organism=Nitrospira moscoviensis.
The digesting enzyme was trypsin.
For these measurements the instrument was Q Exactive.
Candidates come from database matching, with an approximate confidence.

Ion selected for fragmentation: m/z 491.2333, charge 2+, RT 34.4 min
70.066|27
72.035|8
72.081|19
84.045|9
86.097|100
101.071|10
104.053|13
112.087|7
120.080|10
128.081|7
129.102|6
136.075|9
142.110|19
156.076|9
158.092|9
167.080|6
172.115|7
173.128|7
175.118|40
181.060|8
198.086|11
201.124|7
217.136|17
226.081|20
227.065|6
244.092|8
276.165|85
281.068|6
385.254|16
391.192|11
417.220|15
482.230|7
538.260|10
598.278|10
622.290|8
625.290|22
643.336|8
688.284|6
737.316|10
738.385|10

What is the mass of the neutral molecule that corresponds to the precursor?
980.452 Da [(m/z − 1.00728) × 2].

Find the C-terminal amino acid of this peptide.
Arginine (R).

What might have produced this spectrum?
QDLSFDTR
How sure: high, 99%
Also possible: -

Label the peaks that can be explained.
[(86.097, "immonium L/I"), (276.165, "y2"), (175.118, "y1"), (625.290, "y5"), (226.081, "b2-H2O"), (391.192, "y3"), (101.071, "a1"), (538.260, "y4"), (120.080, "immonium F"), (84.045, "immonium Q-NH3"), (158.092, "y1-NH3"), (244.092, "b2"), (173.128, "int. LS-CO"), (112.087, "immonium R-NH3"), (201.124, "int. LS"), (482.230, "parent-H2O++"), (227.065, "b2-NH3")]

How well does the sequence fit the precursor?
The error is -4.4 ppm, given a calculated m/z of 491.2354.